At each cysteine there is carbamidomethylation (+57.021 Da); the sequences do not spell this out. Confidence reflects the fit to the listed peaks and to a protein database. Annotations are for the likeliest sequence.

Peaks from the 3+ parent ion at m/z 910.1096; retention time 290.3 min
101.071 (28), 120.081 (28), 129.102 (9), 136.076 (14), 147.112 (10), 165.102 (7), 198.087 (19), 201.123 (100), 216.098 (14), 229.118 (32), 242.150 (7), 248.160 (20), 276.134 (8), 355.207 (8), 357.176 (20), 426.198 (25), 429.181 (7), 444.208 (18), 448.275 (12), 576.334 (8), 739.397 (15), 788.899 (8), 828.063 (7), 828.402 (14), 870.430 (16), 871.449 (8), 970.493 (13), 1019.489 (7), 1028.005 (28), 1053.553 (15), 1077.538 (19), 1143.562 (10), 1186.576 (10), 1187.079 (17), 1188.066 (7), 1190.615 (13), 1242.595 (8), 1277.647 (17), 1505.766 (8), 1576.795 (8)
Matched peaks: 201.123 (a2); 229.118 (b2); 101.071 (imm Q); 1028.005 (y18(2+)); 426.198 (b4-H2O); 357.176 (b3); 248.160 (y2); 198.087 (int. QS-H2O); 1077.538 (y19(2+)); 444.208 (b4); 1277.647 (y11); 1187.079 (y21(2+) iso1); 870.430 (y15(2+)); 739.397 (y6); 1053.553 (y9); 136.076 (imm Y); 216.098 (int. QS); 970.493 (y17(2+)); 1190.615 (y10); 448.275 (y4); 147.112 (y1); 1186.576 (y21(2+)); 129.102 (y1-H2O); 576.334 (y5); 1576.795 (y14); 1505.766 (y13); 788.899 (y14(2+)); 242.150 (int. IQ); 1019.489 (y18-NH3(2+))
Possible peptides:
* DIQSMVDSIYADLSHSNIYQSITK (0.99)
Modified residues: none; Formula: C118H186N30O42S; Precursor mass error: +0.3 ppm; Bonds covered: 17 of 23; Source protein: Fibrous sheath-interacting protein 2 (FSIP2, Q5CZC0); Location: 4859-4882; Protein's organism: Homo sapiens; Measured neutral mass: 2727.307 Da; Stretches of unproven order: D1-I2, S8-I9, D12-L13, S16-I18, S21-I22

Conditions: Sample source (organism): Homo sapiens. Sample conditions: material: ejaculated spermatozoa. The enzyme used for digestion was trypsin. Fragmentation method: HCD.